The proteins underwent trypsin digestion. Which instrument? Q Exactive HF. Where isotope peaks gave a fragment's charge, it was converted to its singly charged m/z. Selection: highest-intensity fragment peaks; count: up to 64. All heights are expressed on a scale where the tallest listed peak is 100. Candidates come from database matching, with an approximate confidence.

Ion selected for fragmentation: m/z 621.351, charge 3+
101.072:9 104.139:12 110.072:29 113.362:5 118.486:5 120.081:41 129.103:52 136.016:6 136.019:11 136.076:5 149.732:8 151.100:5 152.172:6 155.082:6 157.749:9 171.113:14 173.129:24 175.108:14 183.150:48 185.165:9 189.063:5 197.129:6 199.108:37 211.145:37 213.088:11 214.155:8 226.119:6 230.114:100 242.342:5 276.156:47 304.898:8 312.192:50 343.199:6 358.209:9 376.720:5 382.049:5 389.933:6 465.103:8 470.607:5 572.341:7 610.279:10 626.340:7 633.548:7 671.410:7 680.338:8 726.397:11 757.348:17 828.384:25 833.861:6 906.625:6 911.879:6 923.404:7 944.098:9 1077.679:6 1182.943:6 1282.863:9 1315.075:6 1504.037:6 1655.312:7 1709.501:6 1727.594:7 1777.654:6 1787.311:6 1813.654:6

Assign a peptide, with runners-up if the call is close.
{"TPLVTVSDLQHVTLKPN": 0.99}

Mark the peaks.
| m/z | ion |
|---|---|
| 101.072 | imm Q |
| 110.072 | imm H |
| 171.113 | a2 |
| 199.108 | b2 |
| 213.088 | y2-NH3 |
| 230.114 | y2 |
| 312.192 | b3 |
| 358.209 | y3 |
| 572.341 | y5 |
| 626.340 | y11^2 |
| 671.410 | y6 |
| 726.397 | y13^2 |

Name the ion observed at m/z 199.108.
That's b2 at m/z 199.108, in other words the first 2 residues (TP), charge 1+.